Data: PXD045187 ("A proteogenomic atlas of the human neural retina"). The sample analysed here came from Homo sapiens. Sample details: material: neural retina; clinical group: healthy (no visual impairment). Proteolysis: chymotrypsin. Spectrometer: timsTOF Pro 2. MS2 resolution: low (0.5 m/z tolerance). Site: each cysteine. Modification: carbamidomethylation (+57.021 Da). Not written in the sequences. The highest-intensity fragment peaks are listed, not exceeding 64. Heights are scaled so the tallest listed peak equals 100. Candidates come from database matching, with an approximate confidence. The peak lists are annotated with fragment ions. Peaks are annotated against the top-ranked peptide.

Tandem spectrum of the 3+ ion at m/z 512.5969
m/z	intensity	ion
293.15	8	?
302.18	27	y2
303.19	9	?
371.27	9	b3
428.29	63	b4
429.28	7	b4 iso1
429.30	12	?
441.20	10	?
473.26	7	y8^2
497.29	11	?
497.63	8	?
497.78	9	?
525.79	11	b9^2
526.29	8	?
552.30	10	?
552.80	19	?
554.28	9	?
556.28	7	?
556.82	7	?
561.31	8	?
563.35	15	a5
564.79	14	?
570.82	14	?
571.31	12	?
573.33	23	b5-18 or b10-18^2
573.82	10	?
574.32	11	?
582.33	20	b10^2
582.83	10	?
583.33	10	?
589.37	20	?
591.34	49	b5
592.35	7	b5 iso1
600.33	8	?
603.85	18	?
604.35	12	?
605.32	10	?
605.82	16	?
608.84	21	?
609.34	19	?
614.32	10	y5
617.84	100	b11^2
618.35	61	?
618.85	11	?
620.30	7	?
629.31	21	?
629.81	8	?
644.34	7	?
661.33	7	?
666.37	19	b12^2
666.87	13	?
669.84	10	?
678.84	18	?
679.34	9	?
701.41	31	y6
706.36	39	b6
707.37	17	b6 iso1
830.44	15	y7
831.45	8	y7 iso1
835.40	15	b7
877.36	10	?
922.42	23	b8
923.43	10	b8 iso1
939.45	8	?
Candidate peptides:
- RTLGYDESKLAPW - 99%
Chemical formula: C70H106N18O21
Precursor error: -5.9 ppm
Share of listed intensity explained: 50%
Bond coverage: 10 of 12
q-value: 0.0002
Species: Homo sapiens
Observed mass: 1534.769 Da
Order not shown by the fragments: R1-L3